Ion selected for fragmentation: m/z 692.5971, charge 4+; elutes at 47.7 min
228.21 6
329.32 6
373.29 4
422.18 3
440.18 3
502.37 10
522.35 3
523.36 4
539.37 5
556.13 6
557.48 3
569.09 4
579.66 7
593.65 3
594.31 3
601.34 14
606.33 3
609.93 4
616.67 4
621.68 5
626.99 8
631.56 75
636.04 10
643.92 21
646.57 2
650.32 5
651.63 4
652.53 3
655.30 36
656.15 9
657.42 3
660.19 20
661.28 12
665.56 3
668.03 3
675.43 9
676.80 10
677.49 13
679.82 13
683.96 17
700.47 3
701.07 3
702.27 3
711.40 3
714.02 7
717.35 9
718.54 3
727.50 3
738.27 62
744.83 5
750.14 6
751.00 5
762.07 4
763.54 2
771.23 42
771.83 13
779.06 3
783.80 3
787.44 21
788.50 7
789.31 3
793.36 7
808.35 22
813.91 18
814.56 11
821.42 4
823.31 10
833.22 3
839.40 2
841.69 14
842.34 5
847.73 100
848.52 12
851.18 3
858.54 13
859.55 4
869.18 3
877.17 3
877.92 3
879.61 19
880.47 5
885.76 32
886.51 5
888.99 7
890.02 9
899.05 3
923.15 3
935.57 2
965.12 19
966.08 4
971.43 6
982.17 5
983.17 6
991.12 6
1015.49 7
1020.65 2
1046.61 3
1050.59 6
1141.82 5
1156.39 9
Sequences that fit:
* LNTQVIAVSC[Carbamidomethyl]DSHFSHLAWVETPR [99%]
Modifications: carbamidomethylation on C10
Calculated mass: 2766.3548 Da
Intensity explained: 43%
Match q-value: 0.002
From protein: thioredoxin-dependent peroxiredoxin (Tb08.26N11.460, D6XKT6)
Residues: 98-121
Observed mass: 2766.359 Da
Order not shown by the fragments: I6-A7, S9-H16, T22-R24
Ions assigned: 373.29 is y(3) +TPR | 502.37 is y(4) +E | 601.34 is y(5) +V | 787.44 is y(6) +W | 858.54 is y(7) +A | 971.43 is y(8) +L | 965.12 is y(16)(2+) | 643.92 is y(16)(3+) | 676.80 is y(17)(3+) +V | 738.27 is y(19)(3+) +IA | 1156.39 is y(20)(2+) +V | 771.23 is y(20)(3+) | 813.91 is y(21)(3+) +Q | 847.73 is y(22)(3+) +T | 885.76 is y(23)(3+) +N | 228.21 is b(2) +LN | 329.32 is b(3) +T | 839.40 is b(8) | 636.04 is b(12)-H2O(2+) | 890.02 is b(16)-H2O(2+) | 788.50 is y(6) isotope | 859.55 is y(7) isotope

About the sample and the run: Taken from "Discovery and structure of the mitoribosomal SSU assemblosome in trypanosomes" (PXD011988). Taxonomy: Trypanosoma brucei brucei TREU927. Experimental condition: strain: TREU927; material: affinity-purified mitoribosomal small subunit assembly intermediate. The peptides come from proteins digested with trypsin. The mass spectrometer used for acquisition was LTQ Orbitrap Elite. Fragment tolerance: 0.5 m/z.